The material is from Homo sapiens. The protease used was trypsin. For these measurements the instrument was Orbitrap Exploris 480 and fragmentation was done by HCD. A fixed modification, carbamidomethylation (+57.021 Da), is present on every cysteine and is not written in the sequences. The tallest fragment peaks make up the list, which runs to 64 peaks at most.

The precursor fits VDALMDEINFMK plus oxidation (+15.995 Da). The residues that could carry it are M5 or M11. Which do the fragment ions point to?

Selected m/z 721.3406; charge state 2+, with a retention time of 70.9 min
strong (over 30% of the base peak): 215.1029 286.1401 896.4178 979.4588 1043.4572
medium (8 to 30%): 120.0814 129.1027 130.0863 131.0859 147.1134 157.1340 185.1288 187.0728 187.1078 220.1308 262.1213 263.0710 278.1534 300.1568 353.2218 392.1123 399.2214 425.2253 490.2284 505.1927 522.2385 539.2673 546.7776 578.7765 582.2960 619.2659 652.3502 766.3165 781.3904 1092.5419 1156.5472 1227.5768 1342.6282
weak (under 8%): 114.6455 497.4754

M5 accounts for y2 at 278.1534, y5 at 652.3502 and y7 at 896.4178, which M11 cannot do. VDALM(ox)DEINFMK, modified at M5.

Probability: 99%
Identified fragments: [(120.08, "F immonium"), (129.10, "y1-H2O"), (130.09, "y1-NH3"), (147.11, "y1"), (157.13, "internal-AL-CO"), (185.13, "internal-AL"), (187.07, "internal-DA"), (187.11, "a2"), (215.10, "b2"), (262.12, "internal-NF"), (263.07, "internal-M(ox)D"), (278.15, "y2"), (286.14, "b3"), (300.16, "internal-DAL"), (392.11, "internal-M(ox)DE"), (399.22, "b4"), (425.23, "y3"), (522.24, "y8++"), (539.27, "y4"), (546.78, "y9-CH4SO++"), (578.78, "y9++"), (652.35, "y5"), (781.39, "y6"), (896.42, "y7"), (979.46, "y8-CH4SO"), (1043.46, "y8"), (1092.54, "y9-CH4SO"), (1156.55, "y9"), (1227.58, "y10"), (1342.63, "y11")]